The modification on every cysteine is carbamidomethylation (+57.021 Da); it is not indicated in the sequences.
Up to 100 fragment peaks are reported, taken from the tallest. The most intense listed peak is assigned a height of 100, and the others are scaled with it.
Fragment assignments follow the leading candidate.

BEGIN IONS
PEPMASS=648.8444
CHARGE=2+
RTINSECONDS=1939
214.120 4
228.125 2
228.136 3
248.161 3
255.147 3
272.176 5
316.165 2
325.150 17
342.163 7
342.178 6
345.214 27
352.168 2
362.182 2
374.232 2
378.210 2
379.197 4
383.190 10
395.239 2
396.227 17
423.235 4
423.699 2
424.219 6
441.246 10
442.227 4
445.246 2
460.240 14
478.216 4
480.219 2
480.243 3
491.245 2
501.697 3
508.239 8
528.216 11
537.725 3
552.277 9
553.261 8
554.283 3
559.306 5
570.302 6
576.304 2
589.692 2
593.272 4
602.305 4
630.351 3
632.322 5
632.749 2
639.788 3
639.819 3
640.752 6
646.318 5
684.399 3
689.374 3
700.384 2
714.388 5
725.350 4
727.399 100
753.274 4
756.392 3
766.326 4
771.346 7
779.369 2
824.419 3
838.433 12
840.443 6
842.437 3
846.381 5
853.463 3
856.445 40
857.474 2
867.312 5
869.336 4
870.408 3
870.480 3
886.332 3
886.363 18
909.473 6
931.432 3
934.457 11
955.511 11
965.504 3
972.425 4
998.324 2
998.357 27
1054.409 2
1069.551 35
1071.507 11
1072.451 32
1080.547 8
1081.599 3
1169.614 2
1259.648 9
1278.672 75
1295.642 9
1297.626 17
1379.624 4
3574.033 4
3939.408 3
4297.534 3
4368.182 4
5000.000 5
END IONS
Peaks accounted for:
  248.161 y2 +TK
  345.214 y3 +P
  460.240 y4 +D
  559.306 y5 +V
  630.351 y6 +A
  727.399 y7 +P
  856.445 y8 +E
  955.511 y9 +V
  1069.551 y10 +N
  228.136 b2 +QV
  342.178 b3 +N
  441.246 b4 +V
  442.227 y4-H2O
  838.433 y8-H2O
  576.304 y11-NH3++
  325.150 b3-NH3
  423.235 b4-H2O
  424.219 b4-NH3
  552.277 b5-H2O
  553.261 b5-NH3
  934.457 b9-H2O
  214.120 int. VN
  480.243 int. PAVDP
Call: QVNVEPAVDPTK
Posterior probability: 99%
Other possibilities: -
Elemental formula: C56H93N15O20
Calculated mass: 1295.6721 Da
Precursor mass error: +1.6 ppm
Intensity explained: 42%
Bond coverage: 9 of 11

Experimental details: Organism: Adineta vaga. Recorded for this sample: material: whole animal soluble protein extract. Proteolytic enzyme: trypsin. Spectra from timsTOF Pro.